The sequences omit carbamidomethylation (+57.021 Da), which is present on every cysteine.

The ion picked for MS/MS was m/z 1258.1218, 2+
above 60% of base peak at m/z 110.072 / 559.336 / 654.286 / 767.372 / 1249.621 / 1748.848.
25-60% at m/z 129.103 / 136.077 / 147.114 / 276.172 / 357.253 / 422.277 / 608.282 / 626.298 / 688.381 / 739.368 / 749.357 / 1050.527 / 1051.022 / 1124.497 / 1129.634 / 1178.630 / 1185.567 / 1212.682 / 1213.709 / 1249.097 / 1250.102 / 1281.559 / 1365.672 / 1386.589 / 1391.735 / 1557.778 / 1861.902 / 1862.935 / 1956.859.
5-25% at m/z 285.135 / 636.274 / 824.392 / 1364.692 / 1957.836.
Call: ATAGDTHLGGQDFDTNLLEHFKK 0.99
PTMs: none
Elemental formula: C110H167N31O37
Calculated monoisotopic mass: 2514.2139 Da
Error: +6.0 ppm
Explained intensity: 65%
Protein match: Hsp70 chaperone Ssb (SSB1, Q5A397)
Organism: Candida albicans
Annotated peaks: 110.07 imm(H), 129.10 y1-H2O, 147.11 y1, 276.17 FK internal, 285.14 HF internal, 422.28 y3, 559.34 y4, 636.27 b13++, 654.29 b7, 688.38 y5, 749.36 b8-H2O, 767.37 b8, 824.39 b9, 1050.53 y18++, 1051.02 y18++ iso1, 1124.50 b12, 1129.63 y9, 1249.10 precursor-H2O++, 1249.62 precursor-NH3++, 1386.59 b14, 1391.74 y11, 1748.85 y15, 1956.86 b19

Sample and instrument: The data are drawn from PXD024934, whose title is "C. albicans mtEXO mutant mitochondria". The analysed material came from Candida albicans. Sample details: material: isolated mitochondria; extract: FASP trypsin digest. Digestion: trypsin. MS/MS on LTQ Orbitrap Elite, fragmentation by HCD.